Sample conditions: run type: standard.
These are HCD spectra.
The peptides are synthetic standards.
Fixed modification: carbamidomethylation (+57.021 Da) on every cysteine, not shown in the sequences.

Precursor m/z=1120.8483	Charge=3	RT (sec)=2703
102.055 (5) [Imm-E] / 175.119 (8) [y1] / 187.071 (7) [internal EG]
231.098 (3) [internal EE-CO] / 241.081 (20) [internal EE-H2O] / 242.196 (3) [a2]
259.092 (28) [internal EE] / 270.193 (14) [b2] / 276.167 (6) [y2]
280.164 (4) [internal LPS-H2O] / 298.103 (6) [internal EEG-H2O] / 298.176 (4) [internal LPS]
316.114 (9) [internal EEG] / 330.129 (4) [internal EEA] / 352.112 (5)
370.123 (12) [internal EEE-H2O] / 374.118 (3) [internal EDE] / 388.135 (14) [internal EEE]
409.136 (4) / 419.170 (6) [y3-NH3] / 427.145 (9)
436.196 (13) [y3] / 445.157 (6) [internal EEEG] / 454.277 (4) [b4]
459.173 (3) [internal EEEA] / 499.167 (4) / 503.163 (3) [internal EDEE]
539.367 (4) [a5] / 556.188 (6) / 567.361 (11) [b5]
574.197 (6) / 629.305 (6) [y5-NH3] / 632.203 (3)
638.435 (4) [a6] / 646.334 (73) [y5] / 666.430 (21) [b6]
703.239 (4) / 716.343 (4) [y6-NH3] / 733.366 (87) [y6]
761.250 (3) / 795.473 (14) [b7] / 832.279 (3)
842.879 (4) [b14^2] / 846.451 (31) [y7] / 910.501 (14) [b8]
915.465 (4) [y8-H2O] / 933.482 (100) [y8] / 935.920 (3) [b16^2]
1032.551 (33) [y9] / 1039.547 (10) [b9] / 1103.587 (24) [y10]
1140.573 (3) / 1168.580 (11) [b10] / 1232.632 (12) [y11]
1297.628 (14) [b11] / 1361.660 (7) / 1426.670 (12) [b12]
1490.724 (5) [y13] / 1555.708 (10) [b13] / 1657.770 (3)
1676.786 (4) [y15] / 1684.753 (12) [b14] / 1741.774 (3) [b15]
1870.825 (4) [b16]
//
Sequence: RLPSIVEDEEEEEEGEEEEAVSLSPICTR
Confidence: 99%
Calculated mass: 3359.5199 Da
Precursor error: +1.0 ppm
Bonds covered: 24 of 28
Measured neutral mass: 3359.523 Da
Order taken from the database: R1-L2, P3-S4, P25-I26